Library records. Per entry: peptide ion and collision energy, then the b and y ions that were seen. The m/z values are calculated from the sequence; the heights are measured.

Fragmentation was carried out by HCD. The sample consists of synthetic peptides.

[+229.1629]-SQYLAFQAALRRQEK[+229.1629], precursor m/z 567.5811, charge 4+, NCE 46
253.16:2% [y2 2+]
317.20:17% [b1]
376.28:24% [y1]
395.24:4% [y4 2+]
443.60:2% [y9 3+]
445.26:100% [b2]
473.29:1% [y5 2+]
492.63:2% [y10 3+]
505.32:6% [y2]
516.31:2% [y11 3+]
529.84:1% [y6 2+]
554.00:1% [y12 3+]
565.35:3% [y7 2+]
600.87:7% [y8 2+]
608.32:78% [b3]
631.35:1% [b14 3+]
633.38:8% [y3]
651.04:1% [y14 3+]
664.90:4% [y9 2+]
721.41:32% [b4]
738.44:6% [y10 2+]
773.95:7% [y11 2+]
789.48:2% [y4]
792.45:22% [b5]
830.50:4% [y12 2+]
912.03:2% [y13 2+]
939.51:3% [b6]
1138.61:2% [b8]

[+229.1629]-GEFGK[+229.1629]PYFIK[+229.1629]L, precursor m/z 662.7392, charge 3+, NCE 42
132.10:4% [y1]
287.19:27% [b1]
416.23:77% [b2]
489.29:95% [b5 2+]
489.36:93% [y2]
537.82:6% [b6 2+]
563.30:33% [b3]
602.44:46% [y3]
619.35:69% [b7 2+]
620.32:38% [b4]
683.95:13% [y7 2+]
692.89:72% [b8 2+]
712.46:11% [y8 2+]
749.51:34% [y4]
785.99:12% [y9 2+]
850.51:23% [y10 2+]
912.58:21% [y5]
977.58:21% [b5]
1009.63:100% [y6]

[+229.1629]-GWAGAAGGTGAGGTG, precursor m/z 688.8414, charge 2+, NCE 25
177.09:29% [y2]
234.11:12% [y3]
287.19:6% [b1]
291.13:10% [y4]
362.17:6% [y5]
419.19:21% [y6]
473.27:12% [b2]
520.24:10% [y7]
577.26:6% [y8]
601.33:15% [b4]
634.28:15% [y9]
672.37:75% [b5]
705.32:8% [y10]
743.40:100% [b6]
800.43:46% [b7]
857.45:40% [b8]
958.49:71% [b9]
1015.52:38% [b10]
1086.55:88% [b11]
1143.57:38% [b12]
1200.60:23% [b13]

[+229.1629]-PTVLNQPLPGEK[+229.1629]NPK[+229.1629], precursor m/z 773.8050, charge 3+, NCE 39
376.28:26% [y1]
428.27:48% [b2]
472.82:13% [y4 2+]
473.33:96% [y2]
527.34:97% [b3]
537.34:5% [y5 2+]
565.85:5% [y6 2+]
587.37:18% [y3]
614.38:100% [y7 2+]
640.42:66% [b4]
670.92:3% [y8 2+]
719.45:22% [y9 2+]
754.47:59% [b5]
840.50:5% [y11 2+]
867.02:3% [b12 2+]
882.52:59% [b6]
897.04:4% [y12 2+]
924.04:6% [b13 2+]
944.63:8% [y4]
972.57:2% [b14 2+]
979.58:2% [b7]
1092.66:9% [b8]
1130.69:5% [y6]
1227.75:36% [y7]
1340.83:2% [y8]
1437.88:7% [y9]

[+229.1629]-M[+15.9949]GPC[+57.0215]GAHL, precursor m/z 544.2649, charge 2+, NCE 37
269.16:100% [y2]
340.20:6% [y3]
377.21:9% [b1]
397.22:4% [y4]
434.23:9% [b2]
478.72:16% [b7 2+]
654.30:3% [y6]
691.31:5% [b4]
711.32:8% [y7]
748.33:28% [b5]
819.37:74% [b6]

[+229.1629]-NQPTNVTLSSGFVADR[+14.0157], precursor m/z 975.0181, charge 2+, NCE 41
189.13:95% [y1]
304.16:6% [y2]
344.21:100% [b1]
375.20:6% [y3]
472.27:61% [b2]
474.27:4% [y4]
569.32:3% [b3]
621.34:2% [y5]
670.37:8% [b4]
678.36:5% [y6]
739.39:3% [y14 2+]
765.39:4% [y7]
784.42:21% [b5]
852.42:6% [y8]
883.48:8% [b6]
965.51:5% [y9]
984.53:6% [b7]
1066.55:6% [y10]
1097.62:1% [b8]
1165.62:2% [y11]
1279.66:2% [y12]
1380.71:2% [y13]
1477.76:9% [y14]
1605.82:1% [y15]

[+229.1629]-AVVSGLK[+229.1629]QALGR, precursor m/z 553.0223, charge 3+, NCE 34
175.12:55% [y1]
232.14:14% [y2]
301.21:50% [b1]
345.22:9% [y3]
400.28:41% [b2]
416.26:9% [y4]
451.29:10% [y6 2+]
499.34:26% [b3]
507.83:8% [y7 2+]
536.35:15% [y8 2+]
544.32:14% [y5]
557.37:91% [b7 2+]
579.86:32% [y9 2+]
586.38:12% [b4]
621.40:71% [b8 2+]
629.40:57% [y10 2+]
643.40:29% [b5]
656.92:100% [b9 2+]
678.93:69% [y11 2+]
713.46:45% [b10 2+]
741.97:80% [b11 2+]
756.48:6% [b6]

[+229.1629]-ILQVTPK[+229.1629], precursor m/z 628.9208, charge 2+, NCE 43
343.25:58% [b1]
376.28:36% [y1]
456.34:32% [b2]
473.33:100% [y2]
574.38:22% [y3]
584.40:55% [b3]
673.44:11% [y4]
683.47:24% [b4]
784.51:16% [b5]
801.50:5% [y5]
914.59:8% [y6]